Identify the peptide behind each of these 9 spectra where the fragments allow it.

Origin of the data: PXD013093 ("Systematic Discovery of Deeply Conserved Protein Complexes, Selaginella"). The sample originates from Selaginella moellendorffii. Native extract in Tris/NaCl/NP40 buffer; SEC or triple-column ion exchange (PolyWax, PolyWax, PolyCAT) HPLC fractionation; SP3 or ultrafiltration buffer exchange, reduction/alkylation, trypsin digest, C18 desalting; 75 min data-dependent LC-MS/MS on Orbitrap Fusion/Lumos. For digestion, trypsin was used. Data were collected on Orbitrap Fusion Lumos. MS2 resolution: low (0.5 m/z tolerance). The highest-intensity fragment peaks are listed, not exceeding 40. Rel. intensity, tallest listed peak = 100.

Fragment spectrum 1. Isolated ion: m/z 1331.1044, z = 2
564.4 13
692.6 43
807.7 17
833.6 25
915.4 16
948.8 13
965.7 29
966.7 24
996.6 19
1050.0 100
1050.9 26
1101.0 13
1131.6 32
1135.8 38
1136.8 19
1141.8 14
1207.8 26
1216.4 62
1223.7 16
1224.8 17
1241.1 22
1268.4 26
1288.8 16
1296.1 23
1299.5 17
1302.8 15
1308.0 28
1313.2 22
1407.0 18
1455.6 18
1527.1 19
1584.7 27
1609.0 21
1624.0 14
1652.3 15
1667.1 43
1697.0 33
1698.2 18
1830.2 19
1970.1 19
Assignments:
692.6  y6
807.7  y7
965.7  y9
1135.8  y11
1308.0  y13
1609.0  y15
915.4  y17²⁺
1050.0  y20²⁺
564.4  b5
833.6  b8
996.6  b9
1455.6  b13
1527.1  b14
1697.0  b16
1970.1  b19
948.8  y9-NH3
1136.8  y11+i
1698.2  b16+i
Top hit: LTGEYPGDYGWDTAGLSADPETFAK
Confidence: 90%
Theoretical neutral mass: 2660.1918 Da | Share of listed intensity explained: 49% | Cleavage: one end was not made by the enzyme

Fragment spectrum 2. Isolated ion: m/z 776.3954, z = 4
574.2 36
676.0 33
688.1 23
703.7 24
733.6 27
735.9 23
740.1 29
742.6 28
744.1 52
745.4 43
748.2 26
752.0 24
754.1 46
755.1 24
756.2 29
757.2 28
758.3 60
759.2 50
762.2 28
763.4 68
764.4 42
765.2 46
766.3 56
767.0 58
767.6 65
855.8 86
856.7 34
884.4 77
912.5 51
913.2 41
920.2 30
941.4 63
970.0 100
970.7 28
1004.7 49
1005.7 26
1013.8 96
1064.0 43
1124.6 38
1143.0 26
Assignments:
758.3  y7
970.7  y9
884.4  y18²⁺
912.5  y19²⁺
941.4  y20²⁺
676.0  y22³⁺
1064.0  y23²⁺
1143.0  y25²⁺
762.2  y25³⁺
754.1  b19²⁺
920.2  b22²⁺
Top hit: RASGGGGFQSATSGGGGGGGFKPPVDPFAPKPAK picked at isotope +1
Confidence: 80%

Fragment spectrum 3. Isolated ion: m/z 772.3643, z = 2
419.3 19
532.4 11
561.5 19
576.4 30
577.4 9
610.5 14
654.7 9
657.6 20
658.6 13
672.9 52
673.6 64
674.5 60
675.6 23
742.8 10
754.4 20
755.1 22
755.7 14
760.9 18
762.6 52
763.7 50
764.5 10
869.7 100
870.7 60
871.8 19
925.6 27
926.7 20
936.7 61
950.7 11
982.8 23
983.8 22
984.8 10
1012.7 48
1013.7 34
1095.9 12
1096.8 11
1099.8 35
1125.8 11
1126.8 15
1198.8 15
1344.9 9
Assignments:
576.4  y5
762.6  y6
925.6  y7
1012.7  y8
1125.8  y9
419.3  b3
532.4  b4
950.7  b7-H2O
577.4  y5+i
926.7  y7+i
1013.7  y8+i
Top hit: SIW(+31.99)LSYWSQADR
Confidence: 40%

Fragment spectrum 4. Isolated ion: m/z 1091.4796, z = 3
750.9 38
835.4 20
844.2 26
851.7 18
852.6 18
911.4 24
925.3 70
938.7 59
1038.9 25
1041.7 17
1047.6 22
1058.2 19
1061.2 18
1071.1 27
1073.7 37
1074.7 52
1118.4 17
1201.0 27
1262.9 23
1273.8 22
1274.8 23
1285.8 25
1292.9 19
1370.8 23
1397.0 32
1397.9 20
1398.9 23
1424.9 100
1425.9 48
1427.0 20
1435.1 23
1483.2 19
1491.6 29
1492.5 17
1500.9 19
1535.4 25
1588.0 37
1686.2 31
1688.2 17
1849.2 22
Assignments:
1424.9  y14
1588.0  y15
851.7  b8
938.7  b9
1285.8  b12
1398.9  b13
1686.2  b16
1849.2  b17
925.3  b17²⁺
1262.9  b23²⁺
1370.8  b25²⁺
1435.1  b27²⁺
1491.6  b28²⁺
1425.9  y14+i
Top hit: YLGPFSGESPSYLTGEYPGDYGWDTAGLSAD
Confidence: 60%

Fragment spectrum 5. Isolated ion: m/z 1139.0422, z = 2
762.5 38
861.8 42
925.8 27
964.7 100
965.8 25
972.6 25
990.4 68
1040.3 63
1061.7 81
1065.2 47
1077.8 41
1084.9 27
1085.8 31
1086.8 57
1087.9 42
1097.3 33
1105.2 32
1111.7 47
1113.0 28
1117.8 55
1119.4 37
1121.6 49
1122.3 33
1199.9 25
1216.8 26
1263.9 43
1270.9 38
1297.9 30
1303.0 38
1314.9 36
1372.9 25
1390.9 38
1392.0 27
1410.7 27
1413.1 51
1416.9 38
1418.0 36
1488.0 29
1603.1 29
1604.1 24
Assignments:
762.5  y6
990.4  y8
1061.7  y9
1303.0  y11
1416.9  y12
1488.0  y13
1603.1  y14
1216.8  b10
972.6  y8-H2O
1199.9  b10-NH3
861.8  y7 or b7
1418.0  y12+i
1604.1  y14+i
Top hit: TIEW(+31.99)LDANQLAEVEELEDK
Confidence: 35%

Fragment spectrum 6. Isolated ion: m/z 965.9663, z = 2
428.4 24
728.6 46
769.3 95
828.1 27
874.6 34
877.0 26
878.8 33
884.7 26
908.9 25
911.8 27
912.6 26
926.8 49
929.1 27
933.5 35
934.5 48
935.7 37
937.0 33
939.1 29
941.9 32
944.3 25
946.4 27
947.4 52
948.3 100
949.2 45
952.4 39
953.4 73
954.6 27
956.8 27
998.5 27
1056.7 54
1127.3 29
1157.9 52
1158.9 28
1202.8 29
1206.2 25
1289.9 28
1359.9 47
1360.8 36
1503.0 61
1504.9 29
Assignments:
428.4  y4
728.6  y7
884.7  y9
1056.7  y11
1157.9  y12
1359.9  y14
874.6  b9
1202.8  b13
1503.0  b16
956.8  precursor-H2O²⁺
1158.9  y12+i
1360.8  y14+i
Top hit: DGGEIVAMTGDGVNDAPALK picked at isotope +1
Confidence: 85%
Theoretical neutral mass: 1928.9150 Da | Share of listed intensity explained: 30%

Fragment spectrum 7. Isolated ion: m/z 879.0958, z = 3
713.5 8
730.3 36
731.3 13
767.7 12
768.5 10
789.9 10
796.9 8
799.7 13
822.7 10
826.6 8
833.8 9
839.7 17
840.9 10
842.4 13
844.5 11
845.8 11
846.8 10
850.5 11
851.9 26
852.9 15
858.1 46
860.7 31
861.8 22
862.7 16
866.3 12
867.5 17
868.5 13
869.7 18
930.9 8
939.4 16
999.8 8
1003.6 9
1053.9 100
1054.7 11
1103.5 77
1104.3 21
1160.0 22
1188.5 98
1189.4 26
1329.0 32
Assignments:
860.7  y8
789.9  y13²⁺
839.7  y14²⁺
939.4  y16²⁺
1053.9  y18²⁺
1103.5  y19²⁺
1160.0  y20²⁺
1188.5  y21²⁺
842.4  y8-H2O
861.8  y8+i
Top hit: M(+15.99)LGLVTQQAVYHW(+31.99)SIEGDSEPVK
Confidence: 35%

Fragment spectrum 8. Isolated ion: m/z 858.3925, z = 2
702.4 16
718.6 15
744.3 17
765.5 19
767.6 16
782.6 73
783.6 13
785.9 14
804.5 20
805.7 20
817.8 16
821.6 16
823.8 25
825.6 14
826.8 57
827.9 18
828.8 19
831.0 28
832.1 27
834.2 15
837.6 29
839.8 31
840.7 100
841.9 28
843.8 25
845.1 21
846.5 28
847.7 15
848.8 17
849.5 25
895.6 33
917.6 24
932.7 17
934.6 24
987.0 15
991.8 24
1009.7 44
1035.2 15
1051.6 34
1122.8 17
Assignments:
782.6  y8
895.6  y9
1009.7  y10
1122.8  y11
934.6  b8
804.5  b7-NH3
917.6  b8-NH3
765.5  y8-NH3 or y14²⁺
849.5  precursor-H2O²⁺
783.6  y8+i
Top hit: GEM(+31.99)LMLNIGSM(+15.99)STGAR
Confidence: 20%
Competing matches: GEMLM(+31.99)LNIGSM(+15.99)STGAR - 20%

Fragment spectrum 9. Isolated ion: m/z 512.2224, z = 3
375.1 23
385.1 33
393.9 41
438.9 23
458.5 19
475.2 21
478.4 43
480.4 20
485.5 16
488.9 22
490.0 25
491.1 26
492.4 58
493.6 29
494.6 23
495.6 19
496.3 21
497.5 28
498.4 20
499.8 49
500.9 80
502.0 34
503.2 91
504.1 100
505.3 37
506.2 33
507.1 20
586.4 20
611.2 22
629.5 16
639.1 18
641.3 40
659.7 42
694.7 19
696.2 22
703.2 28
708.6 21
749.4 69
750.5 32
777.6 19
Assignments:
586.4  y4
749.4  y5
393.9  b7²⁺
475.2  b8²⁺
694.7  b11²⁺
750.5  y5+i
Top hit: TREGNDLYM(+15.99)EM(+31.99)K
Confidence: 85%
Theoretical neutral mass: 1533.6439 Da | Share of listed intensity explained: 15%